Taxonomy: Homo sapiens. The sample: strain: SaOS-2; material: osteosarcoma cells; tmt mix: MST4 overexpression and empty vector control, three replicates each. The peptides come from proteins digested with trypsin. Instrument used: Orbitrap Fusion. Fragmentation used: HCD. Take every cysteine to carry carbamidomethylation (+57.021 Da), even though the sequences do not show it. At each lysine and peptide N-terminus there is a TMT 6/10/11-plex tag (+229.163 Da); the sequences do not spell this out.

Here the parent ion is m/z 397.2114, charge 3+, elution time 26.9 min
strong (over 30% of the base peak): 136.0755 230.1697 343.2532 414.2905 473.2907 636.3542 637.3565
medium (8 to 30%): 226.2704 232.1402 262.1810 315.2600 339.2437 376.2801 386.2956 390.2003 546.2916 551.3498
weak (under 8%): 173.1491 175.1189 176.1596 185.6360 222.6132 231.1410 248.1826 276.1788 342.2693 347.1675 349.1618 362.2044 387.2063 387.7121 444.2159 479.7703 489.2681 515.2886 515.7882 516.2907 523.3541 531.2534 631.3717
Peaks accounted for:
| m/z | ion |
|---|---|
| 175.12 | y1+ +R |
| 232.14 | y2+ +G |
| 347.17 | y3+ +D |
| 444.22 | y4+ +P |
| 222.61 | y4++ |
| 531.25 | y5+ +S |
| 390.20 | b1+ +C |
| 489.27 | b2+ +V |
| 546.29 | b3+ +G |
| 362.20 | a1+ |
| 230.17 | tag ion |
Candidate sequences: {"CVGLSPDGR": "99%"}
PTMs: only the fixed ones
Molecular formula: C46[13C]4H85N14[15N]O16S
Precursor error: -0.0 ppm
Bond coverage: 8 of 8
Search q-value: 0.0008
Source protein: Periodic tryptophan protein 2 homolog (PWP2, Q15269)
Residues: 60-68
Organism: Homo sapiens
Observed mass: 1188.612 Da